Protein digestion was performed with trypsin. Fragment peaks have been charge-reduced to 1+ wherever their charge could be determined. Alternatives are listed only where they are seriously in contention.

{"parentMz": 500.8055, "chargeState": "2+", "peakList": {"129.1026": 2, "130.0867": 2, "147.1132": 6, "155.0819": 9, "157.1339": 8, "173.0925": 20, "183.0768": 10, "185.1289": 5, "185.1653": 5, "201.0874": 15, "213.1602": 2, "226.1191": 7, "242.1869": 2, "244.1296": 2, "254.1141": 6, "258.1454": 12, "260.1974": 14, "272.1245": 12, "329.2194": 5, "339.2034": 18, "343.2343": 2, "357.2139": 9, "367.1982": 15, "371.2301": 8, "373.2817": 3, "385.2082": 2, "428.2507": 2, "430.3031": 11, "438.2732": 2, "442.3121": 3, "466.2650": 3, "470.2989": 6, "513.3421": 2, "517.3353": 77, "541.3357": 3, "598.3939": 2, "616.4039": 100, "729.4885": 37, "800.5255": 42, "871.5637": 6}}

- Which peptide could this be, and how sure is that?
  1) EAALVSGLLK (near certain)

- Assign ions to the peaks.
  * 616.40 = y_6
* 517.34 = y_5
* 800.53 = y_8
* 729.49 = y_7
* 173.09 = a_2
* 367.20 = b_4-H2O
* 201.09 = b_2
* 260.20 = y_2
* 258.15 = SGL internal
* 272.12 = b_3
* 430.30 = y_4
* 183.08 = b_2-H2O
* 357.21 = a_4
* 371.23 = ALVS internal
* 157.13 = AL-CO internal
* 147.11 = y_1
* 254.11 = b_3-H2O
* 871.56 = y_9
* 185.13 = AL internal
* 185.17 = LV-CO internal
* 373.28 = y_3
* 466.27 = b_5-H2O
* 129.10 = y_1-H2O
* 598.39 = y_6-H2O
* 213.16 = LV internal
* 244.13 = a_3
* 130.09 = y_1-NH3
* 242.19 = y_2-H2O
* 385.21 = b_4

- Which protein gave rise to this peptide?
  dynamin GTPase (LOC118263432, A0A9R0EG56, Spodoptera frugiperda), residues 504 to 513 (not unique: other genes encoding it, 2).